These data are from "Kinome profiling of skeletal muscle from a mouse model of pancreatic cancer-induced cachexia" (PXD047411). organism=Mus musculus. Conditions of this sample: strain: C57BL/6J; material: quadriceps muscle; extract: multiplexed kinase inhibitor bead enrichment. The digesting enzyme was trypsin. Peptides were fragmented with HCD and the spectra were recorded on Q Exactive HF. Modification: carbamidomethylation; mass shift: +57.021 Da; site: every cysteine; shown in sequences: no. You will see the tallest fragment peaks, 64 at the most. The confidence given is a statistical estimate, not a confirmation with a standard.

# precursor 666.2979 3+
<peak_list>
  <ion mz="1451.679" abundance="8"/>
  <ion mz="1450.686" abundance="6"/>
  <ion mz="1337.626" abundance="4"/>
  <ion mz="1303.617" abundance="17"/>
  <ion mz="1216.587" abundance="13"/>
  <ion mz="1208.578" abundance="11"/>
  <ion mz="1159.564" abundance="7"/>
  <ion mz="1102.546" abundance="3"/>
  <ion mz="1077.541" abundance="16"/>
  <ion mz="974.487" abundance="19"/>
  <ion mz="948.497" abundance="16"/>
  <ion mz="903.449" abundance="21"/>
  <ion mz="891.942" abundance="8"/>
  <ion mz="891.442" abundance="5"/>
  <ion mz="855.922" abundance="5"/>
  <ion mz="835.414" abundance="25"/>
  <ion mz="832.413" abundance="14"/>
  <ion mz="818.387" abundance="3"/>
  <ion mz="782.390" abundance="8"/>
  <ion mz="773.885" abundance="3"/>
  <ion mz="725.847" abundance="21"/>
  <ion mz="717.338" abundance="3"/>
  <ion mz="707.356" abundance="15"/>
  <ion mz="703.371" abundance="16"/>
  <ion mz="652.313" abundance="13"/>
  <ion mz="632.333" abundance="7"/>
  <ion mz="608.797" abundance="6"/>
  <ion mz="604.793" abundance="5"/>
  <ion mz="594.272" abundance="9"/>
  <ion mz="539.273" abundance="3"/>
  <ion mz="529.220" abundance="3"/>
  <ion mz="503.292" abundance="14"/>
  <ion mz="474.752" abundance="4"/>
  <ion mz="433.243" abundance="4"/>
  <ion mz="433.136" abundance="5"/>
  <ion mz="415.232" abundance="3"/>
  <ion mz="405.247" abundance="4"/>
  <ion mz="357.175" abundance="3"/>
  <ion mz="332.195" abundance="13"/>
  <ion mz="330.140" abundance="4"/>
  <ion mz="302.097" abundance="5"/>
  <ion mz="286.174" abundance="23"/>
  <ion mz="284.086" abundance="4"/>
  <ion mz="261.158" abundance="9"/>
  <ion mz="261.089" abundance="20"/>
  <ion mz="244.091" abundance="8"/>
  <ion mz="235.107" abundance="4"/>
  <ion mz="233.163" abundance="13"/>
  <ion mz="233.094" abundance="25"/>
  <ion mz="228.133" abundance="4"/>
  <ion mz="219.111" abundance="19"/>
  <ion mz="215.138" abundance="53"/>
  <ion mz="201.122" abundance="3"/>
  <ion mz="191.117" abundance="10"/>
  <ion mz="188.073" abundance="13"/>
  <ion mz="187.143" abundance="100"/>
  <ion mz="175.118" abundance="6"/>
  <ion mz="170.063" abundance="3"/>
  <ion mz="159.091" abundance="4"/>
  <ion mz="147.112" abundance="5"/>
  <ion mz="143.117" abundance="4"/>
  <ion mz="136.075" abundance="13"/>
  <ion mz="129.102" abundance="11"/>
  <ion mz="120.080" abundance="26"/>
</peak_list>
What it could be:
1. MEGDLNEMEIQLNHAN[-17.0265]R | 0.35
2. MEGDLNEMEIQLN[-17.0265]HANR | 0.35
Precursor neutral mass: 1995.872 Da
Peak annotations under the best match:
175.118: y1
594.272: y5
707.356: y6
835.414: y7
948.497: y8
474.752: y8^2
1077.541: y9
539.273: y9^2
1208.578: y10
604.793: y10^2
1337.626: y11
261.089: b2
433.136: b4
818.387: y7-17
233.094: a2
284.086: EGD-18 internal
302.097: EGD internal
357.175: LNE internal